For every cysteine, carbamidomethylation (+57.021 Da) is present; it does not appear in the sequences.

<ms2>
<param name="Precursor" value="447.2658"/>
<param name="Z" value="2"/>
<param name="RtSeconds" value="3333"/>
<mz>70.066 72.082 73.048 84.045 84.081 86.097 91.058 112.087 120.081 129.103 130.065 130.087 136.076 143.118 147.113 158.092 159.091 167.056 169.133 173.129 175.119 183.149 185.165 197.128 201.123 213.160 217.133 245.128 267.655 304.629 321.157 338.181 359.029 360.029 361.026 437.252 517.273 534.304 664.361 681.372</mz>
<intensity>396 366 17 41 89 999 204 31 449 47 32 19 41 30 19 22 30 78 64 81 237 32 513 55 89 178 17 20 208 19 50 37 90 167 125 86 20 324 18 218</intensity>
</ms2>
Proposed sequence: LVFPVYR - confident, 99%
Modified residues: none; Elemental formula: C45H68N10O9; Monoisotopic mass: 892.5171 Da; Bonds covered: 5 of 6; Source protein: Protein WALLS ARE THIN 1 (WAT1, Q94AP3); Species: Arabidopsis thaliana
Interpreted peaks:
70.066: Imm-P
72.082: Imm-V
86.097: Imm-L/I
112.087: Imm-R-NH3
120.081: Imm-F
136.076: Imm-Y
158.092: y1-NH3
169.133: int(PV-CO)
175.119: y1
185.165: a2
197.128: int(PV)
213.160: b2
217.133: int(FP-CO)
245.128: int(FP)
267.655: y4(2+)
321.157: y2-NH3
338.181: y2
437.252: y3
517.273: y4-NH3
534.304: y4
681.372: y5

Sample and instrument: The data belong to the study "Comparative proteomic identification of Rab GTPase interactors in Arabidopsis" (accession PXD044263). Biological source: Arabidopsis thaliana. Experimental condition: strain: Col-0; material: roots; treatment: naphthyl acetic acid; dose: 5 µM; time: 3 days after treatment (17 days growth); medium: 0.3x Murashige and Skoog, 1% sucrose, liquid; extract: anti-GFP co-immunoprecipitation of crosslinked microsomes. Proteolytic enzyme: trypsin. The measurements were made on Q Exactive.